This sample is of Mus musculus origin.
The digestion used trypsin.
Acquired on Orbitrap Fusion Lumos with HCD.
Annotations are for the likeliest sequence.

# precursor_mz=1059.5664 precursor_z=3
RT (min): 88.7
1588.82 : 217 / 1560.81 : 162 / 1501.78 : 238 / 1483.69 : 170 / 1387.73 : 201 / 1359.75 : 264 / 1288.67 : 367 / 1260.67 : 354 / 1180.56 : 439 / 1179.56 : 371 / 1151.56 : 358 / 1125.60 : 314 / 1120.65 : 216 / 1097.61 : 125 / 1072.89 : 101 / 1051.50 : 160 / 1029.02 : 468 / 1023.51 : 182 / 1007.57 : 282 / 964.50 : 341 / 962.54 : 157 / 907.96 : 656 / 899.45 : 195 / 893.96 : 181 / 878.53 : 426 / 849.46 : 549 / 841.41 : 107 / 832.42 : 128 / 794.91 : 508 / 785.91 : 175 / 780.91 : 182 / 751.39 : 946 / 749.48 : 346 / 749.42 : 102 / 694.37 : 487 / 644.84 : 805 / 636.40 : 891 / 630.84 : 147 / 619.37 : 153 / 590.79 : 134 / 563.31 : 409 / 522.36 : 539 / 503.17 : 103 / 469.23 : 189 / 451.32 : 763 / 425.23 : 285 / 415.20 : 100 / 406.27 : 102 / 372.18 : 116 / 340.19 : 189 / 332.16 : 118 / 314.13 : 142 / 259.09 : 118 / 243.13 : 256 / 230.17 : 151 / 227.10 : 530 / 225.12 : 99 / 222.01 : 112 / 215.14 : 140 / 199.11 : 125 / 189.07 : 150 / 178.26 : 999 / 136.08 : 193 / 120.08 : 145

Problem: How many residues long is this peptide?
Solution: 21 residues in total.

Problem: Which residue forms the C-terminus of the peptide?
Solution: Lysine (K).

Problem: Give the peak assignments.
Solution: y1 +K(+304.21) at 451.32, y2 +A at 522.36, y3 +N at 636.40, y4 +L at 749.48, y5 +E at 878.53, y6 +E at 1007.57, y7 +L at 1120.65, b4 at 849.46, b4(2+) at 425.23, b5 +L at 962.54, b6 +Y at 1125.60, b6(2+) at 563.31, b7 +Y at 1288.67, b7(2+) at 644.84, b8 +V at 1387.73, b8(2+) at 694.37, b9 +N at 1501.78, b9(2+) at 751.39, b10 +S at 1588.82, b10(2+) at 794.91, b12(2+) +PE at 907.96, b13(2+) +L at 964.50, b14(2+) +E at 1029.02, y3-NH3 at 619.37, b10-H2O(2+) at 785.91, b12-NH3(2+) at 899.45, a6 at 1097.61, a7 at 1260.67, a8 at 1359.75, a10 at 1560.81, PE-CO internal at 199.11, EL-CO internal at 215.14, EL-H2O internal at 225.12, PE internal at 227.10, EL internal at 243.13, EE internal at 259.09, SPE internal at 314.13, PEL internal at 340.19, ELE internal at 372.18, PELE internal at 469.23, immonium Y at 136.08

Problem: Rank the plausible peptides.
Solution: (+304.21)-RLC(+57.02)DLYYVNSPELELEELNAK(+304.21)
How sure: 0.99